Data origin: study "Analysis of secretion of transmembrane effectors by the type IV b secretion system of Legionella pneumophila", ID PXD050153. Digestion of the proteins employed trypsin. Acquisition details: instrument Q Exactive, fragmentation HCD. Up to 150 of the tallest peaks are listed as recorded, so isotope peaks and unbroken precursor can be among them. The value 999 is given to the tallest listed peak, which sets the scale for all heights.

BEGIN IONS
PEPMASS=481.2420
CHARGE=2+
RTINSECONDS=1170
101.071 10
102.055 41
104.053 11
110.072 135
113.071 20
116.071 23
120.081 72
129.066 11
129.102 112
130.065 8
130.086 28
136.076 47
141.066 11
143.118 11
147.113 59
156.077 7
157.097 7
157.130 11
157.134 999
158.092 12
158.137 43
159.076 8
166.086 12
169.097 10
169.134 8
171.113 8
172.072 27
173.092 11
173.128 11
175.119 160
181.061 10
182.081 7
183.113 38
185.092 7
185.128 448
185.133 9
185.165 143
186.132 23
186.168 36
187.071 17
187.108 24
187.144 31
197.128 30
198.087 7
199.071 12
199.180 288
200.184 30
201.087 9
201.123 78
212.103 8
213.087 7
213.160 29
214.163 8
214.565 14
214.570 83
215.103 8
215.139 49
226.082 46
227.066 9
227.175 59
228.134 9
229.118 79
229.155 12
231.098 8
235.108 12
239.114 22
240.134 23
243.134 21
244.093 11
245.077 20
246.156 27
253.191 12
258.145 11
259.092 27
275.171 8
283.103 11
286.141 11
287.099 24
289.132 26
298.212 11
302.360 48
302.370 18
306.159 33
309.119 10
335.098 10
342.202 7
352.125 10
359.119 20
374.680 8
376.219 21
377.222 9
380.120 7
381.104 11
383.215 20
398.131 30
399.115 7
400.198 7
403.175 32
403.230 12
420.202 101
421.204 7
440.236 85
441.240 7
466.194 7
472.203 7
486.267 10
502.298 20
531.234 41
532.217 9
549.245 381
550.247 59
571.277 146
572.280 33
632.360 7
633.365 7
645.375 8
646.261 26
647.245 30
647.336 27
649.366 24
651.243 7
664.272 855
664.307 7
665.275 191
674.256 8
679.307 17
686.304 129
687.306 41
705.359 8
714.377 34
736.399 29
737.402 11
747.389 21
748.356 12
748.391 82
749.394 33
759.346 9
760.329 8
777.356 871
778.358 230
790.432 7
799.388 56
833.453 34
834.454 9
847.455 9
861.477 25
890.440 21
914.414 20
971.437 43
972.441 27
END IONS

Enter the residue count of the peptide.
Number of residues: 8.

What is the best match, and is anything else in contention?
ALIDENMR - 99%

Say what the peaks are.
102.06 [imm. E], 104.05 [imm. M], 157.13 [a2], 158.09 [y1-NH3], 158.14 [a2+i], 175.12 [y1], 185.13 [b2], 186.13 [b2+i], 199.18 [int LI-CO], 200.18 [int LI-CO+i], 201.12 [int ID-CO], 226.08 [int EN-H2O], 227.07 [int DE-H2O], 227.18 [int LI], 229.12 [int ID], 244.09 [int EN], 245.08 [int DE], 289.13 [y2-NH3], 298.21 [b3], 306.16 [y2], 342.20 [int LID], 359.12 [int DEN], 403.18 [y3-NH3], 420.20 [y3], 421.20 [y3+i], 472.20 [int IDEN], 531.23 [y4-H2O], 532.22 [y4-NH3], 549.25 [y4], 550.25 [y4+i], 646.26 [y5-H2O], 647.25 [y5-NH3], 664.27 [y5], 665.28 [y5+i], 759.35 [y6-H2O], 760.33 [y6-NH3], 777.36 [y6], 778.36 [y6+i], 890.44 [y7]

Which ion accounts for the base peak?
For m/z 157.134, the assignment is a2: the first 2 residues (AL), charge 1+, minus CO.

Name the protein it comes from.
Cell shape-determining protein MreC (mreC, A0A0C9NKP6), residues 81 to 88.

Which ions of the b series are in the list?
b2 and b3.